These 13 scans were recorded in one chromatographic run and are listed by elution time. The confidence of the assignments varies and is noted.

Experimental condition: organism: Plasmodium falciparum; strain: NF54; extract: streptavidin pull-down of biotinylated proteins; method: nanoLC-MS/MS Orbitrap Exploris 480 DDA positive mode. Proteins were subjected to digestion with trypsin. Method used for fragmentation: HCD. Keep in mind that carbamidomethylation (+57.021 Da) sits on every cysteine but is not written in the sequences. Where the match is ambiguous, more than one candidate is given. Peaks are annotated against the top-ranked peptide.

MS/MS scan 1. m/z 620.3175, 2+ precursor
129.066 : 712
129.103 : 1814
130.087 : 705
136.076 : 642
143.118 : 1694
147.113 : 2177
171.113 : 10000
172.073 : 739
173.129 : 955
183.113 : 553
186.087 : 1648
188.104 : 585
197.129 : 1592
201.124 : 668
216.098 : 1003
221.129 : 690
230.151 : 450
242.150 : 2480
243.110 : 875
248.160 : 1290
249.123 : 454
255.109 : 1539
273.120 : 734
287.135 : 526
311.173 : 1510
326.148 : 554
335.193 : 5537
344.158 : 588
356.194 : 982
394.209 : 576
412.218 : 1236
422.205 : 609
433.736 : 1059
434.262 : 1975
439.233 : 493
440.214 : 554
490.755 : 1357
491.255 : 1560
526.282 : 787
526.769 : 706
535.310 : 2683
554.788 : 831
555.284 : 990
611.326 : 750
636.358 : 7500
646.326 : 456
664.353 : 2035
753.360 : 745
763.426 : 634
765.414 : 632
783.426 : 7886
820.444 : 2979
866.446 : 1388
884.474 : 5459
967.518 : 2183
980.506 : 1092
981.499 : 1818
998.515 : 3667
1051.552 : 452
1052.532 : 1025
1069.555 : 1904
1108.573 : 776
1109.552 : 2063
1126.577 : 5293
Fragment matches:
147.113 → y1
664.353 → y6
763.426 → y7
820.444 → y8
967.518 → y9
172.073 → b2
273.120 → b3
129.103 → y1-18
130.087 → y1-17
255.109 → b3-18
Candidate: NGTFGVTSSIEK
How sure: highly likely, 90%
Probably co-isolated: LGANTFTTVSTK/2 at m/z 620.34, with b2 171.113, b3 242.150, y2 248.160, y3 335.193, b4 356.194, y4 434.262, y5 535.310, y6 636.358, y7 783.426, y8 884.474, y9 998.515, y10 1069.555, y11 1126.577

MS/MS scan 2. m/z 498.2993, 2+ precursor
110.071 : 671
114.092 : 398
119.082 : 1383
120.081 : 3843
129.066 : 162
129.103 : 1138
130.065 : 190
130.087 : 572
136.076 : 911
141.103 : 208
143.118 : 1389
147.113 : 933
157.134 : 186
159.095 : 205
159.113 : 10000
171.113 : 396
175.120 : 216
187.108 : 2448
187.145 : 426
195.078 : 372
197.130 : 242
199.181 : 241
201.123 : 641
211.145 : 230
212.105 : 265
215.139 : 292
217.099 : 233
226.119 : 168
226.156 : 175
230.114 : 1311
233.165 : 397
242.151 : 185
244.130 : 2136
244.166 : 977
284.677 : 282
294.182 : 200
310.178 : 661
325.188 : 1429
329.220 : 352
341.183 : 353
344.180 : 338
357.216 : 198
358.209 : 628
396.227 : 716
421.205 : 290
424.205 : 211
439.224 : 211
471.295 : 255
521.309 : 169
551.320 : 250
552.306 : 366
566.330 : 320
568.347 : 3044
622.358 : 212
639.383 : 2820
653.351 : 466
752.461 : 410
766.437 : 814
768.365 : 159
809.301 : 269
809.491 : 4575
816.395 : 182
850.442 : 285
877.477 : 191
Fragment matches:
147.113 → y1
244.166 → y2
358.209 → y3
471.295 → y4
568.347 → y5
284.677 → y5^2+
639.383 → y6
752.461 → y7
809.491 → y8
187.108 → b2
244.130 → b3
357.216 → b4
129.103 → y1-18
130.087 → y1-17
226.156 → y2-18
341.183 → y3-17
551.320 → y5-17
622.358 → y6-17
226.119 → b3-18
159.113 → a2
329.220 → a4
143.118 → GI-28 internal
171.113 → GI internal
211.145 → PL internal
212.105 → NP internal
242.151 → GIA internal
325.188 → PLN internal
396.227 → APLN internal
Candidate: SVGIAPLNPK
How sure: highly likely, 90%

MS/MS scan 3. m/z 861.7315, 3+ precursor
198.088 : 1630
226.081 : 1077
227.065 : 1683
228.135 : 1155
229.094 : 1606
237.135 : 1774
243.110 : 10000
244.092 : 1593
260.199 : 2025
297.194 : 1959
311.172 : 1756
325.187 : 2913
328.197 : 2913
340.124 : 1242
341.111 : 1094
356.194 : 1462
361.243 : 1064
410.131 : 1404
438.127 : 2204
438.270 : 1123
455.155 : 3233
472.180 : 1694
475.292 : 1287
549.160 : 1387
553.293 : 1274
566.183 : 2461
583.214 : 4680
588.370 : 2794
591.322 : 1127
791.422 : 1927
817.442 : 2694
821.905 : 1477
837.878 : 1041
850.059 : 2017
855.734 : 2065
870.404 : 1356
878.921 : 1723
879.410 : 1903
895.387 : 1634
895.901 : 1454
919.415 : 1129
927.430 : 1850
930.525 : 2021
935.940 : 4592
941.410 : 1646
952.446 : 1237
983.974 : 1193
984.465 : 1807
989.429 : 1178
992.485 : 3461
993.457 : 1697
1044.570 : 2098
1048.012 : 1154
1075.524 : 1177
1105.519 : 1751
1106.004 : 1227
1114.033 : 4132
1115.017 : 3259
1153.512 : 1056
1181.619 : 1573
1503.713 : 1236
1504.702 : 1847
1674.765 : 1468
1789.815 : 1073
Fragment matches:
260.199 → y2
361.243 → y3
475.292 → y4
588.370 → y5
817.442 → y7
930.525 → y8
1044.570 → y9
1181.619 → y10
591.322 → y10^2+
821.905 → y14^2+
878.921 → y15^2+
935.940 → y16^2+
992.485 → y17^2+
244.092 → b2
472.180 → b4
941.410 → b8
870.404 → y15-17^2+
927.430 → y16-17^2+
983.974 → y17-17^2+
1048.012 → y18-17^2+
226.081 → b2-18
227.065 → b2-17
340.124 → b3-18
341.111 → b3-17
455.155 → b4-17
583.214 → b5-17
1153.512 → b20-18^2+
855.734 → p-18^3+
228.135 → LN internal
229.094 → NN internal
243.110 → NQ internal
356.194 → NQL internal
Candidate: QDNNQLNNSMENHNINDLNTLK
How sure: highly likely, 90%

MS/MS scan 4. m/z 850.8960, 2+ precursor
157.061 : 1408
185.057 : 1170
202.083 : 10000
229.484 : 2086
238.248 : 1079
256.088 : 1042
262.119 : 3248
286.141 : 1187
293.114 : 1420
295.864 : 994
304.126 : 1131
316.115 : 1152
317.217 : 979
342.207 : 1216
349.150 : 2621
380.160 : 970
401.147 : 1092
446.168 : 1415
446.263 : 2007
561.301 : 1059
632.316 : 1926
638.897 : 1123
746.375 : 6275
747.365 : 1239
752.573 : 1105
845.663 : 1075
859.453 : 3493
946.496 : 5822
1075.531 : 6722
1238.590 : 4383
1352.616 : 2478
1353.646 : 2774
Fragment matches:
317.217 → y3
446.263 → y4
632.316 → y6
746.375 → y7
859.453 → y8
946.496 → y9
1075.531 → y10
1238.590 → y11
1352.616 → y12
202.083 → b2
349.150 → b3
185.057 → b2-17
446.168 → b4-17
262.119 → NF internal
293.114 → YE internal
316.115 → ADE internal
Candidate: SNFNYESINADEAVK
How sure: almost certain, 99%

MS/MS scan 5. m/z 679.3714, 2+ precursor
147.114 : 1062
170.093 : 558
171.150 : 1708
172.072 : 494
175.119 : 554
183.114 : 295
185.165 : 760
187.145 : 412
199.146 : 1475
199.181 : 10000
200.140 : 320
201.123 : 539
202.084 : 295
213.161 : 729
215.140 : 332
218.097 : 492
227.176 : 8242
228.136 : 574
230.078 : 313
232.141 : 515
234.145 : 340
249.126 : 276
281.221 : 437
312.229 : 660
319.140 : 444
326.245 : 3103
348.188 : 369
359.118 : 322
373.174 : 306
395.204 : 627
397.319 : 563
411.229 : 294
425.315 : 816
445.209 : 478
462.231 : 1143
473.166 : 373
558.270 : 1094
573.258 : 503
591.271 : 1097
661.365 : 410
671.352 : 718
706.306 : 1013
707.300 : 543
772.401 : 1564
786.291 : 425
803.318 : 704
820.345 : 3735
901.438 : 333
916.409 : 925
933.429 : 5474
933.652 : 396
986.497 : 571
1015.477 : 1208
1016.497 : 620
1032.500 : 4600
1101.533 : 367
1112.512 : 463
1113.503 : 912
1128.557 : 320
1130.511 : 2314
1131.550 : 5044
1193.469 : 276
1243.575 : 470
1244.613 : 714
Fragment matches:
147.114 → y1
234.145 → y2
348.188 → y3
462.231 → y4
591.271 → y5
706.306 → y6
820.345 → y7
933.429 → y8
1032.500 → y9
227.176 → b2
326.245 → b3
425.315 → b4
445.209 → y4-17
573.258 → y5-18
803.318 → y7-17
916.409 → y8-17
1015.477 → y9-17
199.181 → a2
397.319 → a4
171.150 → VV-28 internal
185.165 → IV-28 internal
199.146 → VV internal
200.140 → LN-28 internal
202.084 → NS internal
213.161 → IV internal
228.136 → LN internal
230.078 → ND internal
312.229 → IVV internal
359.118 → NDE internal
473.166 → NDEN internal
Candidate: LIVVLNDENNSK
How sure: almost certain, 99%

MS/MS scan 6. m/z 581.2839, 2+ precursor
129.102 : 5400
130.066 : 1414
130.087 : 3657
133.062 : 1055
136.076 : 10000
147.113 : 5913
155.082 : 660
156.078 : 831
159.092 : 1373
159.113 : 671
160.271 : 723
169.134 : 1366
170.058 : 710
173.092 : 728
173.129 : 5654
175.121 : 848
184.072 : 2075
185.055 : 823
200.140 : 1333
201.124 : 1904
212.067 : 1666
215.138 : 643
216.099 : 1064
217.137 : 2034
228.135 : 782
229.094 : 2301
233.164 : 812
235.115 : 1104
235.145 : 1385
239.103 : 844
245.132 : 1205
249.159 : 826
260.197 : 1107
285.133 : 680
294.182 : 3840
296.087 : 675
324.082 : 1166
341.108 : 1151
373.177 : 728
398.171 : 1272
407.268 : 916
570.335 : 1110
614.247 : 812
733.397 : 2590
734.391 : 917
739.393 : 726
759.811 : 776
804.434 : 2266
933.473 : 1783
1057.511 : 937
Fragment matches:
147.113 → y1
294.182 → y2
407.268 → y3
570.335 → y4
733.397 → y5
804.434 → y6
933.473 → y7
229.094 → b2
129.102 → y1-18
130.087 → y1-17
212.067 → b2-17
341.108 → b3-17
398.171 → AYY internal
136.076 → imm(Y)
Candidate: NNEAYYIFK
How sure: almost certain, 99%

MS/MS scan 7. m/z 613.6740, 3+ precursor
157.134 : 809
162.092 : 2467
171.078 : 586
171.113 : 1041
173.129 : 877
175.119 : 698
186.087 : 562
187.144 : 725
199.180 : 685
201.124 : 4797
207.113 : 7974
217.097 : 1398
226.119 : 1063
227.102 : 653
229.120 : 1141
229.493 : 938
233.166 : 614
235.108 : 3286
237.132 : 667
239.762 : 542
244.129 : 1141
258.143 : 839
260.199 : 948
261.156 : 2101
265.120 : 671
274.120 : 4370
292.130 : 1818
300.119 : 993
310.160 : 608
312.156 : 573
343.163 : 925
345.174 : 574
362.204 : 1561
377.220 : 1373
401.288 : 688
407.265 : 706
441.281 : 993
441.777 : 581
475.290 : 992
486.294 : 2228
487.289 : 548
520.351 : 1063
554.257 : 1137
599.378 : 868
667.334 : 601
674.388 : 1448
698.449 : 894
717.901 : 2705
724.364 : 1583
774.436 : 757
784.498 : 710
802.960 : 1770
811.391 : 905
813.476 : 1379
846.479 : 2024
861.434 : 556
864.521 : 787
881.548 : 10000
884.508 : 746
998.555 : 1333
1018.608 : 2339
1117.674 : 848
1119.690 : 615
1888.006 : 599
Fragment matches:
261.156 → y2
362.204 → y3
475.290 → y4
784.498 → y7
881.548 → y8
441.281 → y8^2+
1018.608 → y9
1117.674 → y10
674.388 → y12^2+
717.901 → y13^2+
774.436 → y14^2+
802.960 → y15^2+
846.479 → y16^2+
235.108 → b2
292.130 → b3
244.129 → y2-17
345.174 → y3-17
864.521 → y8-17
217.097 → b2-18
274.120 → b3-18
207.113 → a2
171.113 → GL internal
173.129 → LS-28 internal
201.124 → LS internal
407.265 → PPLV internal
520.351 → PPLVL internal
Candidate: FSGLSTEVHPPLVLTNK
How sure: almost certain, 99%
Probably co-isolated: DINADVLPEIK/2 at m/z 613.84, with b2 229.120, y2 260.199, b3 343.163, y4 486.294, y5 599.378, y6 698.449, y7 813.476, y8 884.508, y9 998.555

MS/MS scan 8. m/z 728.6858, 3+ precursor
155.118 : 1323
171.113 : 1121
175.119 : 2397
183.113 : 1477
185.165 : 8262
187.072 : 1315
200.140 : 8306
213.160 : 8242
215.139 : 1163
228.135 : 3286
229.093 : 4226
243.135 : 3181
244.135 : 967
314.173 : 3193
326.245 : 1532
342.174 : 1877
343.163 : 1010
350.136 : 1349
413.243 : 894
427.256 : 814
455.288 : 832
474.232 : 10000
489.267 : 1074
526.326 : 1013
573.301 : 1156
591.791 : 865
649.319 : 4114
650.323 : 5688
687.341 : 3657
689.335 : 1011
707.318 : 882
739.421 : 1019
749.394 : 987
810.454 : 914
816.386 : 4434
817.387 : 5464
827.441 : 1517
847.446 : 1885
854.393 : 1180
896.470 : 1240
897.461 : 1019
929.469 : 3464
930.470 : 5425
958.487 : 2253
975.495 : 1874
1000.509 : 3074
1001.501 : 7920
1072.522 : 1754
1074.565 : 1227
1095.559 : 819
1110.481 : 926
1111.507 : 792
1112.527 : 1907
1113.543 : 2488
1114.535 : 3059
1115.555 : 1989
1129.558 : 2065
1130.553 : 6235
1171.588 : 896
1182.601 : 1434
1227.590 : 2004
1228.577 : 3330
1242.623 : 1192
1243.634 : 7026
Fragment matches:
847.446 → y7
975.495 → y8
1074.565 → y9
1110.481 → b9
958.487 → y8-17
171.113 → a2
Candidate: TPNDDKYEFVQDTEELIK
How sure: about even, 60%
Probably co-isolated: LVLEALENVPSDR/2 at m/z 727.90, with y1 175.119, b2 213.160, b3 326.245, b4 455.288, y4 474.232, b5 526.326, y5 573.301, y6 687.341, y7 816.386, y8 929.469, y9 1000.509

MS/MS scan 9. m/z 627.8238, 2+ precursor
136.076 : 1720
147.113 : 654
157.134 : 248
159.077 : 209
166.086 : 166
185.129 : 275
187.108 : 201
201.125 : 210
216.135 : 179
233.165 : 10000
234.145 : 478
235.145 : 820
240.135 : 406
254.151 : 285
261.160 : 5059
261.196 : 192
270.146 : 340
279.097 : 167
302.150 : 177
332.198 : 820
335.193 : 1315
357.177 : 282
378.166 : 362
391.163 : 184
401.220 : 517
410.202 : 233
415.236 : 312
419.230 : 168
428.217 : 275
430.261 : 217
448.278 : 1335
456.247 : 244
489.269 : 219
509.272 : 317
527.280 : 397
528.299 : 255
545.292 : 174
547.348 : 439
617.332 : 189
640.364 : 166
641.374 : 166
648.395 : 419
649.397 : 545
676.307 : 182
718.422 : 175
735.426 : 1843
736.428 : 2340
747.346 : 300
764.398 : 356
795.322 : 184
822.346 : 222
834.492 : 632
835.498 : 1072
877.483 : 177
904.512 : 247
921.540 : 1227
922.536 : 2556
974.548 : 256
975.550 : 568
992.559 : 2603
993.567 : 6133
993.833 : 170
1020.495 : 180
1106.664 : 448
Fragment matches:
147.113 → y1
261.160 → y2
489.269 → y4
617.332 → y5
764.398 → y6
877.483 → y7
378.166 → b3
235.145 → a2
136.076 → imm(Y)
Candidate: VYDLFQDINK
How sure: almost certain, 99%
Probably co-isolated: FLASVSTVLTSK/2 at m/z 626.86, with y2 234.145, b3 332.198, y3 335.193, b4 419.230, y4 448.278, y5 547.348, y6 648.395, y7 735.426, y8 834.492

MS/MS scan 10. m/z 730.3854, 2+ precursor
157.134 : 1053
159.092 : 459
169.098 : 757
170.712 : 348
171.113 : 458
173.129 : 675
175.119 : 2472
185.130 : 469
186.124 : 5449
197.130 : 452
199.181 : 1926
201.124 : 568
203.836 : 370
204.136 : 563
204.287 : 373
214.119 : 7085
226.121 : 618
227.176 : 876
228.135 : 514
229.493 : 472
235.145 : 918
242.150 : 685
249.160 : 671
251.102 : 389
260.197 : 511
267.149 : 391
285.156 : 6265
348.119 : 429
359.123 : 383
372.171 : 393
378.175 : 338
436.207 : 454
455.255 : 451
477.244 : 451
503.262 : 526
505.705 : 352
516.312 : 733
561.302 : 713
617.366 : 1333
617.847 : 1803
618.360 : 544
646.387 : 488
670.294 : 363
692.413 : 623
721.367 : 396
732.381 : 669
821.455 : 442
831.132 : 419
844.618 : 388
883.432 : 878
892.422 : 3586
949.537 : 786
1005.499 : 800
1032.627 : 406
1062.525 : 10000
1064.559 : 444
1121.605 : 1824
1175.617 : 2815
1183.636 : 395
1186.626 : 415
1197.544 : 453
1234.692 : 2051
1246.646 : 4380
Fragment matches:
175.119 → y1
516.312 → y4
617.366 → y5
732.381 → y6
892.422 → y7
1005.499 → y8
503.262 → y8^2+
1062.525 → y9
1175.617 → y10
1246.646 → y11
214.119 → b2
285.156 → b3
455.255 → b5
267.149 → b3-18
186.124 → a2
721.367 → p-18^2+
157.134 → AI-28 internal
171.113 → VA internal
185.130 → AI internal
199.181 → LI-28 internal
227.176 → LI internal
242.150 → AIG internal
Candidate: NVAIGICDTLIDR
How sure: almost certain, 99%

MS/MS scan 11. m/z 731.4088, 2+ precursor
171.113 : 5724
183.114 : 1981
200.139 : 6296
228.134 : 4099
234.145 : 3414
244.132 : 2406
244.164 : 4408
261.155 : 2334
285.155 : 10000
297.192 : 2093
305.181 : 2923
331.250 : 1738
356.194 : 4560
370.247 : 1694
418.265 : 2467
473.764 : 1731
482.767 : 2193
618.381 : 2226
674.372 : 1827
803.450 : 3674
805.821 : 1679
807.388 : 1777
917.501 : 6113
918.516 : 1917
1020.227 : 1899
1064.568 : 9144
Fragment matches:
234.145 → y2
305.181 → y3
418.265 → y4
618.381 → y6
803.450 → y8
917.501 → y9
1064.568 → y10
171.113 → b2
285.155 → b3
200.139 → LN-28 internal
228.134 → LN internal
Candidate: GLNIFNANSLLASK
How sure: almost certain, 99%

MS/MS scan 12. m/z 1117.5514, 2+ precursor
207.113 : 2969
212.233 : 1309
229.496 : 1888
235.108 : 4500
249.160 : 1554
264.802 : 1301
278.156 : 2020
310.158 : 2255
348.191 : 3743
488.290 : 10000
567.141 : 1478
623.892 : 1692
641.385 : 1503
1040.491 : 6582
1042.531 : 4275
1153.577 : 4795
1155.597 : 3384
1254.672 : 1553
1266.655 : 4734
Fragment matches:
278.156 → y2
488.290 → y4
1040.491 → y9
1153.577 → y10
1266.655 → y11
235.108 → b2
348.191 → b3
207.113 → a2
Candidate: SFLYNDDILLGSCTFPIMK
How sure: highly likely, 90%

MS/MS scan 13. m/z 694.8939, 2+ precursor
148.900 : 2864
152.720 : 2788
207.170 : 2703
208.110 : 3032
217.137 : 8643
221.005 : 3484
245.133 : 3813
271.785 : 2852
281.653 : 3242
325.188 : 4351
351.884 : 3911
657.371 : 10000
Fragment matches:
657.371 → y5
245.133 → b2
217.137 → a2
325.188 → PLN internal
Candidate: MIFNLIPLNWK
How sure: about even, 60%